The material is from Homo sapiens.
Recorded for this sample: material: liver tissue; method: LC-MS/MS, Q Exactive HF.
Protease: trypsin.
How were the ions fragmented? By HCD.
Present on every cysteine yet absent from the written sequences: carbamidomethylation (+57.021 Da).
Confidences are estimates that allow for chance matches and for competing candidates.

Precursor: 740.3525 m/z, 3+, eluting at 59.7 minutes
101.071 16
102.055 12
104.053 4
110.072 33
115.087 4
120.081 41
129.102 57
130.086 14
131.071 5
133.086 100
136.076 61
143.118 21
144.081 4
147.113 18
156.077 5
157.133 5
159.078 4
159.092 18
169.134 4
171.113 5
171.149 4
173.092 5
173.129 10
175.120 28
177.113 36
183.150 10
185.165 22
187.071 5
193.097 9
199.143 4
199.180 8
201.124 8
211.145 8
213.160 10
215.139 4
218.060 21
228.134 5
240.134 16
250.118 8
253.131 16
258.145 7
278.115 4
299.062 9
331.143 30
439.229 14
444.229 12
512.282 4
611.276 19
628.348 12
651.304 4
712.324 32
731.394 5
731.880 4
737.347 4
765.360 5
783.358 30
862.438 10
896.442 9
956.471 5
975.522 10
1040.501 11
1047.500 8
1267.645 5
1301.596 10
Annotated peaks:
| m/z | ion |
|---|---|
| 175.120 | y1 |
| 439.229 | y3 |
| 611.276 | y5 |
| 712.324 | y6 |
| 783.358 | y7 |
| 896.442 | y8 |
| 1040.501 | y10 |
| 218.060 | b2 |
| 331.143 | b3 |
| 444.229 | b4 |
| 628.348 | b6 |
| 765.360 | y7-H2O |
| 240.134 | int GSL-H2O |
| 258.145 | int GSL |
| 102.055 | imm. E |
| 104.053 | imm. M |
| 136.076 | imm. Y |
Proposed sequence: GCLLIAEM(ox)SSTGSLATGDYTR
Confidence: 0.99
Modified residues: oxidation on M8
Cleavages seen: 11 of 20
Protein match: Uridine 5'-monophosphate synthase (UMPS, P11172)
Measured neutral mass: 2218.036 Da
Residues the ladder does not order: G1-C2, I5-A6, E7-T11, G12-S13, G17-D18, Y19-T20